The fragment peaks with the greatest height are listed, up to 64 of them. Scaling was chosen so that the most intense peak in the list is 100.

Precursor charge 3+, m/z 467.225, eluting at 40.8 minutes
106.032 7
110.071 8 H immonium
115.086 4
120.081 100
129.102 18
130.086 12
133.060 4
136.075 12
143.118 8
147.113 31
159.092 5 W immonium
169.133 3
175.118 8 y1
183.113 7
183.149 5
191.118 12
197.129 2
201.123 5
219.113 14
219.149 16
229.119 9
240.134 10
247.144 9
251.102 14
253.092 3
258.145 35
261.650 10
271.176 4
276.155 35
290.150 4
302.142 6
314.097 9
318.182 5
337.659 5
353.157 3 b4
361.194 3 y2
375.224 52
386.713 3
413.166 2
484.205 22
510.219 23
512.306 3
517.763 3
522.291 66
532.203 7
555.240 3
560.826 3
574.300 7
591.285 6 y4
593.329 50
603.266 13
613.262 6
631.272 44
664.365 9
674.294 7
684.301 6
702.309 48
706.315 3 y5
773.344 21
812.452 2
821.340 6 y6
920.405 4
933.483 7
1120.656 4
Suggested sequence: HSAGLLDDTEWR - 90%
PTMs: none | Share of listed intensity explained: 5% | Cleavages seen: 6 of 11 | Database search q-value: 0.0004 | Protein: Nucleoporin NUP120 (SMACR_04276, A0A8S8ZYE1) | Location: 881-892 | Species: Sordaria macrospora | Residues the ladder does not order: H1-G4, T9-E10

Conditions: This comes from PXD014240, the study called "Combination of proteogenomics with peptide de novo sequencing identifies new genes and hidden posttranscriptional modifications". Taxon: Sordaria macrospora. Conditions of this sample: strain: R19027 (wild type); genotype: wild type; genome: PRJNA391581; material: mycelium; time: 7 days; medium: BMM liquid medium; method: trypsin digestion, pH 8. Enzyme used for proteolysis: trypsin.